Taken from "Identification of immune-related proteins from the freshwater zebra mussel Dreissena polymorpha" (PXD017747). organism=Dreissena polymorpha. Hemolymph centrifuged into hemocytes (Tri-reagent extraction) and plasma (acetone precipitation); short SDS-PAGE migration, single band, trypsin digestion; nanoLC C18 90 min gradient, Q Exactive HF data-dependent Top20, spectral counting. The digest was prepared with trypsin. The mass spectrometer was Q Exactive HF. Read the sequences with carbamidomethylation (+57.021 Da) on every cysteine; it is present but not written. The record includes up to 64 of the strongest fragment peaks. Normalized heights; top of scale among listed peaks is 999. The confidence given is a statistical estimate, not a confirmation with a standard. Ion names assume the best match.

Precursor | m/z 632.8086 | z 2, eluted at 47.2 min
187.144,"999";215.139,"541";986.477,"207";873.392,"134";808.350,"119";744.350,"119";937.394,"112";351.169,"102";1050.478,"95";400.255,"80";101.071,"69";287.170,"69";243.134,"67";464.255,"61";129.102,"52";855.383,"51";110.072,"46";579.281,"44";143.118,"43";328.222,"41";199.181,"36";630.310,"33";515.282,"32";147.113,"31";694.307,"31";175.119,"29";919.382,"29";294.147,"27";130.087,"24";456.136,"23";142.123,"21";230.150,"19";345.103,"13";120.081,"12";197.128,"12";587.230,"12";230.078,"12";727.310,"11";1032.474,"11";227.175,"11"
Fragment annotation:
a2 187.144
b2 215.139
y9-64 986.477
y8-64 873.392
y7 808.350
y7-64 744.350
y8 937.394
y3 351.169
y9 1050.478
y4-64 400.255
y3-64 287.170
internal LE 243.134
y4 464.255
y1-18 129.102
y5 579.281
b3 328.222
internal LL-28 199.181
y6-64 630.310
y5-64 515.282
y1 147.113
y6 694.307
y8-18 919.382
y2 294.147
y1-17 130.087
y2-64 230.150
internal NDD 345.103
b2-18 197.128
internal ND 230.078
y9-18 1032.474
internal LL 227.175
Best hit: TLLENDDLGM(ox)K [0.99]
Chemical formula: C52H89N13O21S; Calculated mass: 1263.6017 Da; Error: +0.8 ppm; Intensity explained: 91%; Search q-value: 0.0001; Protein's organism: Dreissena polymorpha; Neutral mass: 1263.603 Da